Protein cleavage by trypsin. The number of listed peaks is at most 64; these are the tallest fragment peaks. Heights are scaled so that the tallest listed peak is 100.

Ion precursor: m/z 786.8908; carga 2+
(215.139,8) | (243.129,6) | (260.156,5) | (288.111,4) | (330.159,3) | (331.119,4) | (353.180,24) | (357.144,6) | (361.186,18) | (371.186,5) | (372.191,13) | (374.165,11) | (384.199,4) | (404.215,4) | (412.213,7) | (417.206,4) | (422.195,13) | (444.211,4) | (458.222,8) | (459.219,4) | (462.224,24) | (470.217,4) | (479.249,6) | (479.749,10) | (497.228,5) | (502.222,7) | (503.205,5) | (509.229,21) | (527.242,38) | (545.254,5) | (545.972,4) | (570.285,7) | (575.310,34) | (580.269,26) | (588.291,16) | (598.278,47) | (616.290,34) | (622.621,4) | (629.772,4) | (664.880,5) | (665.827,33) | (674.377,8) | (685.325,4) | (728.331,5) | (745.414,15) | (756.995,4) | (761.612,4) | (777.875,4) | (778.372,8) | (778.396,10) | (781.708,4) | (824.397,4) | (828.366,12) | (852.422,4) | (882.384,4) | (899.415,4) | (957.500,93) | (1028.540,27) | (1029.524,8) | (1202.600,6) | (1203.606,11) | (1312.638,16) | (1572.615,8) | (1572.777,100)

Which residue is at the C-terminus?
Arginine, i.e. R.

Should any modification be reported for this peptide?
The answer is no.

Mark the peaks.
{"y(3)+": 361.186, "y(4)+": 462.224, "y(5)+": 575.310, "y(6)+": 674.377, "y(7)+": 745.414, "y(9)+": 957.500, "y(9)++": 479.249, "y(10)+": 1028.540, "y(12)+": 1202.600, "y(13)++": 665.827, "b(2)+": 243.129, "b(3)+": 371.186, "b(4)+": 458.222, "b(5)+": 545.254, "b(6)+": 616.290, "b(8)+": 828.366, "b(9)+": 899.415, "y(4)-H2O+": 444.211, "y(13)-H2O+": 1312.638, "b(3)-H2O+": 353.180, "b(5)-H2O+": 527.242, "b(6)-H2O+": 598.278, "b(9)-NH3+": 882.384, "a(2)+": 215.139, "a(6)+": 588.291, "precursor-H2O++": 777.875, "precursor-NH3++": 778.372, "precursor+": 1572.777, "QSSA internal": 374.165}

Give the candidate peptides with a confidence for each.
{"ELQSSAPDAVITEGR": "confident, 99%"}

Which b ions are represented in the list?
b2, b3, b4, b5, b6, b8 and b9.